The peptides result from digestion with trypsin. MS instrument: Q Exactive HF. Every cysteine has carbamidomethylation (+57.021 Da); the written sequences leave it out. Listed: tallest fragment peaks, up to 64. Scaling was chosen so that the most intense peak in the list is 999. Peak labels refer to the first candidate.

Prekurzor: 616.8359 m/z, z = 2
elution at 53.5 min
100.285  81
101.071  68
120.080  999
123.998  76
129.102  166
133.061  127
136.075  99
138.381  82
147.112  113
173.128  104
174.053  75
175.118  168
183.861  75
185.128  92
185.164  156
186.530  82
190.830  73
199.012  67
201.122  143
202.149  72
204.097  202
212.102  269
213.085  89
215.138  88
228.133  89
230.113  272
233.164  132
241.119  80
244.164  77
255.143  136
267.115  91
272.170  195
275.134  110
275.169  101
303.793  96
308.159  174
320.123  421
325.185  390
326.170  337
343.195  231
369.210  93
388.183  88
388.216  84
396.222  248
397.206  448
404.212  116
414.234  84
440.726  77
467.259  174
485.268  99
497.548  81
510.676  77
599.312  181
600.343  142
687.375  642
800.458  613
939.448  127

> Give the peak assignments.
y1 +R 175.12 | y2 +P 272.17 | y5 +TNI 600.34 | y6 +S 687.38 | y7 +I 800.46 | b3 +GDF 320.12 | y2-NH3 255.14 | internal NIP 325.19 | imm F 120.08

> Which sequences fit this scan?
GDFLISTNIPR (almost certain, 99%)

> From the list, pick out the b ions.
b3.

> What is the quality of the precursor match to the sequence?
Calculated m/z: 616.8353; error: +0.9 ppm.